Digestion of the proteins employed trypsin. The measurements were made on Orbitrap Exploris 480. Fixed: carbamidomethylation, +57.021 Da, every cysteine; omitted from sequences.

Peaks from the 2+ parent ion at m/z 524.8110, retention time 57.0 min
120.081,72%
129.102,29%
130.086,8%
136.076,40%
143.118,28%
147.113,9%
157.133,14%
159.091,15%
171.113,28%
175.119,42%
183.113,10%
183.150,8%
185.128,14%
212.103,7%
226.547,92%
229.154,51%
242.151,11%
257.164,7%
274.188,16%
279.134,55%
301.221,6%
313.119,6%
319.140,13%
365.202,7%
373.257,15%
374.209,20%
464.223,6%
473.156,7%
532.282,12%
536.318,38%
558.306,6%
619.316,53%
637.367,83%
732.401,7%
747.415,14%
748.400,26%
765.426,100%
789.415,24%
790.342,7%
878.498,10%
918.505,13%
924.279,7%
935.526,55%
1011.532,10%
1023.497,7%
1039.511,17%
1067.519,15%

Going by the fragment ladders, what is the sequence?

Precursor at m/z 524.8110 and 2+, hence neutral mass 1047.607 Da.

y ladder (C-terminus first), start = water + proton (19.018):
y1 175.119: +156.101 = R
y2 274.188: +99.069 = V
y3 373.257: +99.069 = V
y4 536.318: +163.061 = Y
y5 637.367: +101.049 = T
y6 765.426: +128.059 = Q
y7 878.498: +113.072 = L/I
y8 935.526: +57.028 = G
Last y ion to whole peptide (MH+): 113.09 = L/I

Result: LGIQTYVVR, 1047.608 Da (calculated). The masses do not tell L from I, so that choice is not read from the ladders.

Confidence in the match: 99%
Annotated peaks: y(1) 175.119; y(2) 274.188; y(3) 373.257; y(4) 536.318; y(5) 637.367; y(6) 765.426; y(7) 878.498; y(8) 935.526; b(2) 171.113; y(2)-17 257.164; y(6)-18 747.415; y(6)-17 748.400; y(6)-18(2+) 374.209; y(8)-17 918.505; a(2) 143.118; IQ internal 242.151; imm. Y 136.076